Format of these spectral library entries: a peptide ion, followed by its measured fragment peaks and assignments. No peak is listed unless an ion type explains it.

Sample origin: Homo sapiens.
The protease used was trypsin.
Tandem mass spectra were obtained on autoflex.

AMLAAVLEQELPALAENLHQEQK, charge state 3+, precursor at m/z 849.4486
m/z: 316.17 I: 44.6 assignment: b3 / m/z: 386.21 I: 23.4 assignment: y3-H2O / m/z: 387.20 I: 47.4 assignment: b4 / m/z: 458.24 I: 98.7 assignment: b5 / m/z: 500.23 I: 23.4 assignment: LEQE internal / m/z: 557.31 I: 89.6 assignment: b6 /
m/z: 669.33 I: 48.5 assignment: y5 / m/z: 670.39 I: 54.1 assignment: b7 / m/z: 689.36 I: 94.8 assignment: y12 2+ / m/z: 689.86 I: 100.0 assignment: y12 2+ M+1 / m/z: 745.89 I: 35.4 assignment: y13 2+ / m/z: 746.40 I: 41.3 assignment: y13 2+ M+1 /
m/z: 782.42 I: 26.1 assignment: y6 / m/z: 810.43 I: 38.5 assignment: y14 2+ / m/z: 874.45 I: 32.1 assignment: y15 2+ / m/z: 930.46 I: 47.8 assignment: y16-NH3 2+ / m/z: 938.96 I: 83.4 assignment: y16 2+ / m/z: 995.51 I: 54.7 assignment: y17 2+ /
m/z: 996.02 I: 97.8 assignment: y17 2+ M+1 / m/z: 1025.51 I: 64.3 assignment: y8 / m/z: 1045.06 I: 27.4 assignment: y18 2+ / m/z: 1045.56 I: 51.5 assignment: y18 2+ M+1 / m/z: 1080.56 I: 46.8 assignment: y19 2+ / m/z: 1096.55 I: 41.7 assignment: y9 /
m/z: 1116.10 I: 55.9 assignment: y20 2+ / m/z: 1172.63 I: 32.8 assignment: y21 2+ / m/z: 1209.63 I: 37.4 assignment: y10 / m/z: 1377.70 I: 55.8 assignment: y12
Confidence: firm, 99%

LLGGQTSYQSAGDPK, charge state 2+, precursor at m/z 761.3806
m/z: 244.16 I: 57.2 assignment: y2 / m/z: 416.21 I: 22.2 assignment: y4 / m/z: 570.32 I: 24.8 assignment: b6 / m/z: 574.28 I: 34.4 assignment: y6 / m/z: 639.34 I: 14.6 assignment: b7-H2O / m/z: 639.78 I: 25.9 assignment: y13-NH3 2+ /
m/z: 696.32 I: 16.1 assignment: y14-NH3 2+ / m/z: 702.34 I: 43.6 assignment: y7 / m/z: 865.40 I: 52.8 assignment: y8 / m/z: 934.43 I: 15.3 assignment: y9-H2O / m/z: 948.48 I: 14.7 assignment: b9 / m/z: 952.43 I: 100.0 assignment: y9 /
m/z: 1053.48 I: 58.8 assignment: y10 / m/z: 1295.59 I: 41.3 assignment: y13
Confidence: firm, 99%

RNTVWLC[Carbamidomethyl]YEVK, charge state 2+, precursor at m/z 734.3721
m/z: 329.17 I: 17.4 assignment: b5 2+ / m/z: 471.27 I: 33.4 assignment: b4 / m/z: 603.28 I: 14.8 assignment: b9-NH3 2+ / m/z: 657.35 I: 50.3 assignment: b5 / m/z: 770.43 I: 100.0 assignment: b6 / m/z: 930.46 I: 51.9 assignment: b7 /
m/z: 1065.53 I: 19.9 assignment: a8 / m/z: 1093.52 I: 24.9 assignment: b8 / m/z: 1222.57 I: 67.5 assignment: b9
Confidence: firm, 99%